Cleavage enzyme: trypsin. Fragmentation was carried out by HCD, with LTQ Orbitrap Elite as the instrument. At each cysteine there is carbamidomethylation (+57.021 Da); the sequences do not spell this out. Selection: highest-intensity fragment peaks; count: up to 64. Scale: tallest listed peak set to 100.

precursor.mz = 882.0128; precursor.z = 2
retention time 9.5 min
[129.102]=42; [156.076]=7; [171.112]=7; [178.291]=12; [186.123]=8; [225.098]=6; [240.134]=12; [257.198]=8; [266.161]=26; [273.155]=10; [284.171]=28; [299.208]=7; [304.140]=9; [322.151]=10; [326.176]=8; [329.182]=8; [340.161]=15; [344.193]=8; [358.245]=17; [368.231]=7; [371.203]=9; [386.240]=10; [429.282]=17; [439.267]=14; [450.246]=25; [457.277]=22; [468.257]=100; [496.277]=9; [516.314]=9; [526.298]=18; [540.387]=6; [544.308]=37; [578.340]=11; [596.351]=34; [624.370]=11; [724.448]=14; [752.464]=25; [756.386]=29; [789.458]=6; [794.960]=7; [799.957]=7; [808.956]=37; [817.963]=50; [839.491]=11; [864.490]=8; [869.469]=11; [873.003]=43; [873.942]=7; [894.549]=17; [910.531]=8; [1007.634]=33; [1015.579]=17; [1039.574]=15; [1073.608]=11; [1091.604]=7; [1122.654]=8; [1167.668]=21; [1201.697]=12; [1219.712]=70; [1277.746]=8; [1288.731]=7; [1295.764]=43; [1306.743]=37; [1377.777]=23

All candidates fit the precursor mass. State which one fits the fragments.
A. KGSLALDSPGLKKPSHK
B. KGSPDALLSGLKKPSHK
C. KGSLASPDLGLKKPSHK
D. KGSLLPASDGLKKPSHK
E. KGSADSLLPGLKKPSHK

C; KGSLASPDLGLKKPSHK.

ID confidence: 0.99
Matched peaks: {"284.171": "y2", "371.203": "y3", "468.257": "y4", "596.351": "y5", "724.448": "y6", "894.549": "y8", "1007.634": "y9", "1122.654": "y10", "1219.712": "y11", "1306.743": "y12", "1377.777": "y13", "789.458": "y15++", "817.963": "y16++", "186.123": "b2", "273.155": "b3", "386.240": "b4", "457.277": "b5", "544.308": "b6", "756.386": "b8", "869.469": "b9", "1039.574": "b11", "1167.668": "b12", "1295.764": "b13", "808.956": "b16++", "129.102": "y1-H2O", "266.161": "y2-H2O", "450.246": "y4-H2O", "578.340": "y5-H2O", "1201.697": "y11-H2O", "1288.731": "y12-H2O", "368.231": "b4-H2O", "439.267": "b5-H2O", "526.298": "b6-H2O", "1277.746": "b13-H2O", "799.957": "b16-H2O++", "358.245": "a4", "429.282": "a5", "516.314": "a6", "873.003": "precursor-H2O++", "171.112": "internal LG", "225.098": "internal SH", "257.198": "internal KK", "299.208": "internal GLK", "304.140": "internal PSH-H2O", "322.151": "internal PSH", "329.182": "internal GSLA", "496.277": "internal PDLGL", "624.370": "internal PDLGLK"}